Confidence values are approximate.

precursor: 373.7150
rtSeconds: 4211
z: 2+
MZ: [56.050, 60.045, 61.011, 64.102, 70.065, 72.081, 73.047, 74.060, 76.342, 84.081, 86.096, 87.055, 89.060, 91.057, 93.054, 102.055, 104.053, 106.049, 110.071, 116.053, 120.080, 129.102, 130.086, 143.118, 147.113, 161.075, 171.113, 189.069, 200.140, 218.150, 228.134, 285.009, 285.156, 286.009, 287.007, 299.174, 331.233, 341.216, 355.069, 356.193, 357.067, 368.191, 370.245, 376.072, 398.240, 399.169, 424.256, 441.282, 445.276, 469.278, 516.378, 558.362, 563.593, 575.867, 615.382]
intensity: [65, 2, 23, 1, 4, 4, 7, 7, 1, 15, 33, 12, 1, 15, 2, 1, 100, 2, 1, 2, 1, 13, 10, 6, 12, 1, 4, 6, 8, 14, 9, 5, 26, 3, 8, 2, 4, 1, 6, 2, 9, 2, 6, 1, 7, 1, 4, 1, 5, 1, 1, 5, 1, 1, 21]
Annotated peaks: [(147.11, "y1 +K"), (218.15, "y2 +A"), (331.23, "y3 +I"), (445.28, "y4 +N"), (558.36, "y5 +L"), (615.38, "y6 +G"), (189.07, "b2 +MG"), (129.10, "y1-H2O"), (130.09, "y1-NH3"), (200.14, "y2-H2O"), (399.17, "b4-NH3"), (161.08, "a2"), (143.12, "internal GL-CO"), (171.11, "internal GL"), (228.13, "internal LN"), (285.16, "internal GLN"), (299.17, "internal NIA"), (341.22, "internal LNI"), (398.24, "internal GLNI"), (84.08, "imm. K-NH3"), (86.10, "imm. L/I"), (87.06, "imm. N"), (104.05, "imm. M")]
ID: MGLNIAK
P(correct): 99%
Modifications: none; Formula: C32H59N9O9S; Theoretical neutral mass: 745.4156 Da; Mass error: -0.3 ppm; Intensity explained: 62%; Protein: Threonine synthase (thrC, Q9ZMX5); Position in protein: 276-282; Taxon: Helicobacter pylori; Measured neutral mass: 745.415 Da

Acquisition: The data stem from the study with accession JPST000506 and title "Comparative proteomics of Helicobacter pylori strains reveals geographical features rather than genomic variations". Conditions of this sample: organism: Helicobacter pylori. The protein sample was treated with trypsin for digestion.